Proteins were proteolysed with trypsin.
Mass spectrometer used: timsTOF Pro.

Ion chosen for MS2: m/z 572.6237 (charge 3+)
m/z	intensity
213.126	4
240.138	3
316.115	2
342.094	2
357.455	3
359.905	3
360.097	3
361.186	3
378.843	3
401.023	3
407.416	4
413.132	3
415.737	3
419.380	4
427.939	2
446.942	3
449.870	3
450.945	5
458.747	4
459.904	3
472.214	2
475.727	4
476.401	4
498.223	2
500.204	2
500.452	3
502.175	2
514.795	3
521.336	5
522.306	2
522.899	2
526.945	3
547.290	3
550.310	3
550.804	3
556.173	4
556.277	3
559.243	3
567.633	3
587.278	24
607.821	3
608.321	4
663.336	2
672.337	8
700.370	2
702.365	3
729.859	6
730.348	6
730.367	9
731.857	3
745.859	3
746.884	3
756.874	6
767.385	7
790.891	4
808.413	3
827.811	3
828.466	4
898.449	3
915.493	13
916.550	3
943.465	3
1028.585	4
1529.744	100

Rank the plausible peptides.
SVADEDALSKLPEGER (prob. 99%)

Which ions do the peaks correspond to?
b3-H2O (240.138), internal ADE (316.115), y3 (361.186), y4-H2O (472.214), y9 2+ (514.795), y10 2+ (550.310), b11-H2O 2+ (556.277), y5 (587.278), y11 2+ (607.821), y11 2+ 13C (608.321), y12-H2O 2+ (663.336), y12 2+ (672.337), y6 (700.370), y13 2+ (729.859), y13 2+ 13C (730.367), y14-NH3 2+ (756.874), y7 (828.466), y8-NH3 (898.449), y8 (915.493), y9 (1028.585), y14 (1529.744)

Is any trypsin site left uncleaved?
1 altogether: after K10.

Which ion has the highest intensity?
The signal at m/z 1529.744 is annotated y14: the last 14 residues (ADEDALSKLPEGER), charge 1+.

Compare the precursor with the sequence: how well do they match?
We calculate m/z 572.6197, so the error is +6.9 ppm.

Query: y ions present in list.
y3, y5, y6, y7, y8, y9, y10, y11, y12, y13 and y14.